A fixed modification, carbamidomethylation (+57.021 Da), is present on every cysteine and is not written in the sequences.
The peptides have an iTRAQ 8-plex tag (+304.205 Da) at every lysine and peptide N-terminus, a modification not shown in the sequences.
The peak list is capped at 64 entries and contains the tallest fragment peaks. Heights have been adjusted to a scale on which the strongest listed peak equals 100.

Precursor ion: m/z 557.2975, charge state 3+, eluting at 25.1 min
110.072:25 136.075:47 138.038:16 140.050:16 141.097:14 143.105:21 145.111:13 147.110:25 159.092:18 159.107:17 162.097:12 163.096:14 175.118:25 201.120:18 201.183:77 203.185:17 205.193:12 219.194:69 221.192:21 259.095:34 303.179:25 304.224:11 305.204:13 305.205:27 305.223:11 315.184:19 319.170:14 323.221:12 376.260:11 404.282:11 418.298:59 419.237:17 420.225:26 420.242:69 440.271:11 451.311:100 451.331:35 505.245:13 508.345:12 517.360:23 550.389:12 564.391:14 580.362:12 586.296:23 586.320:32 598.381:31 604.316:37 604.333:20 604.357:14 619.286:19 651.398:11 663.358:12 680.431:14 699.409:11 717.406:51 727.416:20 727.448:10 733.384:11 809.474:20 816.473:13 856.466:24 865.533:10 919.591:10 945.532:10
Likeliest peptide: LVYEELNSDAGR
Certainty: 0.99
Not ruled out: none in contention
Modifications: only the fixed ones
Elemental formula: C65[13C]7H116N19[15N]O25
Theoretical neutral mass: 1668.8626 Da
Bonds covered: 8 of 11
Measured neutral mass: 1668.871 Da
Order not shown by the fragments: E5-L6, S8-D9, A10-G11
Assigned peaks:
Imm-Y 136.075
y1 175.118
y3 303.179
b1 418.298
y5 505.245
b2 517.360
y6 619.286
b3 680.431
b4 809.474

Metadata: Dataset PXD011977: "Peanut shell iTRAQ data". The sample material stems from Arachis hypogaea. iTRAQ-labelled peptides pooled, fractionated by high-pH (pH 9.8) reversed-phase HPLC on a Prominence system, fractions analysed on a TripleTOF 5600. Experimental condition: run type: fraction series; material: shell; extract: high-pH reversed-phase peptide fraction; itraq channels: mixed treatment conditions. Digest: trypsin. The measurements were made on TripleTOF 5600.